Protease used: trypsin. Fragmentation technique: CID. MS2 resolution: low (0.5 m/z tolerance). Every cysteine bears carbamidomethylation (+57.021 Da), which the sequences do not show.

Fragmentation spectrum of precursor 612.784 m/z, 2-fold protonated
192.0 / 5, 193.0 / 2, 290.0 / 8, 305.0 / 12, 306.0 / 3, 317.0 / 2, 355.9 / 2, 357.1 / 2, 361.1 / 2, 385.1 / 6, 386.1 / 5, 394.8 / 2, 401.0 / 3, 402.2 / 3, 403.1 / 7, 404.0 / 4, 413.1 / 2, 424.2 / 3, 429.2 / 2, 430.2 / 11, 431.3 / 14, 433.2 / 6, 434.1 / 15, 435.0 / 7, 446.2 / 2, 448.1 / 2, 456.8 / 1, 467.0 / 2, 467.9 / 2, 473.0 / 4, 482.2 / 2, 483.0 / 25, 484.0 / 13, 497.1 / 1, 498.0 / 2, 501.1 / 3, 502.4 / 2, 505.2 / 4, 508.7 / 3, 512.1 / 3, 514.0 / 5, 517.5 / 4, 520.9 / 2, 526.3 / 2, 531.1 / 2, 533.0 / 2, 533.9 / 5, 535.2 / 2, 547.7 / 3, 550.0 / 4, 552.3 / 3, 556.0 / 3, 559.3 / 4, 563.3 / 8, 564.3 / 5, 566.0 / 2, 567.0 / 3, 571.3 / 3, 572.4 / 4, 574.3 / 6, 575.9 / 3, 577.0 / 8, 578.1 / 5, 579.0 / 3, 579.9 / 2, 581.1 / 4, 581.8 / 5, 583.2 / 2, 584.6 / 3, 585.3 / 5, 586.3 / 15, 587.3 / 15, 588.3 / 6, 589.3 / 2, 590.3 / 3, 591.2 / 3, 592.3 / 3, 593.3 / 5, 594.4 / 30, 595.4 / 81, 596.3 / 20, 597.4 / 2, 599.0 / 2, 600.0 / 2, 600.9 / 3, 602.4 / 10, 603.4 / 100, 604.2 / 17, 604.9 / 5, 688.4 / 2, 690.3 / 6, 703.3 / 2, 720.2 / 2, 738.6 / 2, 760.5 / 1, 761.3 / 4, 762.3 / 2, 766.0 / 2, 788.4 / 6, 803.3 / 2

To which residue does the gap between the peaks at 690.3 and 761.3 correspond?
The residue matching the gap of 71.0 is alanine (A), residue mass 71.0.

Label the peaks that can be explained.
y3	361.1
y4-H2O	430.2
y4-NH3	431.3
y5	505.2
y6-NH3	602.4
precursor-H2O++	603.4
y7	690.3
y8	761.3
y8 isotope	762.3

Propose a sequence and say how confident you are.
* SAFSAAANGSADR (99%)

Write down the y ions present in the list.
y3, y5, y7 and y8.